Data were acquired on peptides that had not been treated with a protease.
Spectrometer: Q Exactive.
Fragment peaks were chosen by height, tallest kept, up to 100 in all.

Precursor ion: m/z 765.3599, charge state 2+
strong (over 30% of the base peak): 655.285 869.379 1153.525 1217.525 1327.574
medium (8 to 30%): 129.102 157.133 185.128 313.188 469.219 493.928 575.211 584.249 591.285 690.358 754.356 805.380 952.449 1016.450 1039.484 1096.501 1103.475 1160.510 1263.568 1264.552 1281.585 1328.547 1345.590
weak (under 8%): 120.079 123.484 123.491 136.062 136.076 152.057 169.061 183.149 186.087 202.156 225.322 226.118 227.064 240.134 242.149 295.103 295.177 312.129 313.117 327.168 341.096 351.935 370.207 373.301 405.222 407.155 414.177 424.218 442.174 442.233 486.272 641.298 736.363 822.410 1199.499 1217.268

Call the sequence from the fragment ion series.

With m/z 765.3599 and charge 2+, the precursor has a neutral mass of 1528.705 Da.

The y-ion series, read from the C-terminus, with a start of 19.018 (water plus a proton):
y2 313.117: +294.099 = perhaps F + M(+15.99), or M + Y (order unknown)
y3 469.219: +156.102 = R
y4 584.249: +115.030 = D
y5 655.285: +71.036 = A
y6 754.356: +99.071 = V
y7 869.379: +115.023 = D
y8 1016.450: +147.071 = F
y9 1103.475: +87.025 = S
y10 1160.510: +57.035 = G
y11 1217.525: +57.015 = G
y12 1345.590: +128.065 = Q
From the end of the y ladder to the whole peptide (MH+): 184.12 = perhaps A + L/I (order unknown)

b fragments, read from the N-terminus, starting with one proton (1.007):
b2 185.128: +184.121 = perhaps A + L/I (order unknown)
b3 313.188: +128.060 = Q
b4 370.207: +57.019 = G

Combined: (184.121 Da)QGGSFDVADR(294.099 Da). These steps give only the mass of each gap.

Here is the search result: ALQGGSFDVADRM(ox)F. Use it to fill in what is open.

The gap of 184.121 is AL, calculated 184.121.
The gap of 294.099 is M(ox)F, calculated 294.104.
Its calculated mass is 1528.698 Da, and the precursor gives 1528.705.

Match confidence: 0.99
Peak labels: 313.117 (y(2)); 469.219 (y(3)); 584.249 (y(4)); 655.285 (y(5)); 754.356 (y(6)); 869.379 (y(7)); 1016.450 (y(8)); 1103.475 (y(9)); 1160.510 (y(10)); 1217.525 (y(11)); 1345.590 (y(12)); 185.128 (b(2)); 313.188 (b(3)); 370.207 (b(4)); 405.222 (y(3)-CH4SO); 591.285 (y(5)-CH4SO); 690.358 (y(6)-CH4SO); 805.380 (y(7)-CH4SO); 952.449 (y(8)-CH4SO); 1039.484 (y(9)-CH4SO); 1096.501 (y(10)-CH4SO); 1153.525 (y(11)-CH4SO); 1199.499 (y(11)-H2O); 1281.585 (y(12)-CH4SO); 1327.574 (y(12)-H2O); 1328.547 (y(12)-NH3); 295.177 (b(3)-H2O); 157.133 (a(2)); 186.087 (int. QG); 242.149 (int. LQ); 407.155 (int. GSFD); 120.079 (imm(F))